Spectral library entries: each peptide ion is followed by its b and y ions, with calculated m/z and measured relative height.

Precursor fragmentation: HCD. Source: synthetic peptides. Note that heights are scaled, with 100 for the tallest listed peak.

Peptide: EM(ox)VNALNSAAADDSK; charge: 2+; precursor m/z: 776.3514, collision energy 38
{147.113, 43} <y1>,{234.145, 76} <y2>,{277.085, 100} <b2>,{349.172, 44} <y3>,{376.154, 19} <b3>,{464.199, 56} <y4>
{535.236, 69} <y5>,{606.273, 84} <y6>,{638.312, 22} <y13^2>,{677.310, 21} <y7>,{764.342, 61} <y8>,{878.385, 55} <y9>
{991.469, 33} <y10>,{1062.506, 31} <y11>,{1176.549, 15} <y12>

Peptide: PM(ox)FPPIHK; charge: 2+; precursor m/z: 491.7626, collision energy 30
{147.113, 100} <y1>,{245.095, 81} <b2>,{284.172, 27} <y2>,{392.164, 31} <b3>,{418.710, 17} <b7^2>,{443.236, 9} <y7^2>
{494.309, 15} <y4>,{591.361, 66} <y5>,{699.353, 39} <b6>,{738.430, 54} <y6>,{885.465, 19} <y7>

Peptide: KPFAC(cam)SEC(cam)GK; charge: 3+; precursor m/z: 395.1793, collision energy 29
{147.113, 29} <y1>,{204.134, 49} <y2>,{222.634, 3} <b4^2>,{226.155, 35} <b2>,{364.165, 100} <y3>,{370.639, 5} <y6^2>
{373.223, 61} <b3>,{444.261, 97} <b4>,{493.208, 42} <y4>,{580.240, 98} <y5>,{604.291, 20} <b5>,{740.270, 15} <y6>

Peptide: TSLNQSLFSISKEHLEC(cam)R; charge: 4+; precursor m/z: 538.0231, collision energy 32
{175.119, 9} <y1>,{189.087, 18} <b2>,{335.150, 11} <y2>,{357.671, 3} <y5^2>,{391.201, 2} <y9^3>,{416.214, 4} <b4>
{420.212, 8} <y10^3>,{464.192, 11} <y3>,{469.235, 13} <y11^3>,{486.240, 11} <y7^2>,{529.756, 46} <y8^2>,{535.940, 4} <y13^3>
{544.273, 6} <b5>,{577.276, 13} <y4>,{578.626, 3} <y14^3>,{586.298, 26} <y9^2>,{616.640, 10} <y15^3>,{629.814, 87} <y10^2>
{631.305, 8} <b6>,{654.335, 7} <y16^3>,{683.346, 4} <y17^3>,{703.348, 100} <y11^2>,{714.335, 18} <y5>,{744.389, 3} <b7>
{759.890, 23} <y12^2>,{803.406, 40} <y13^2>,{843.378, 16} <y6>,{867.436, 9} <y14^2>,{924.457, 13} <y15^2>,{971.473, 4} <y7>
{1058.505, 12} <y8>,{1405.689, 2} <y11>

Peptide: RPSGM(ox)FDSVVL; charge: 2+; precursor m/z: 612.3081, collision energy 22
{132.102, 5} <y1>,{231.170, 37} <y2>,{404.176, 3} <b7^2>,{447.692, 8} <b8^2>,{497.227, 42} <b9^2>,{546.761, 61} <b10^2>
{807.345, 3} <b7>,{894.377, 12} <b8>,{993.446, 100} <b9>,{1092.514, 13} <b10>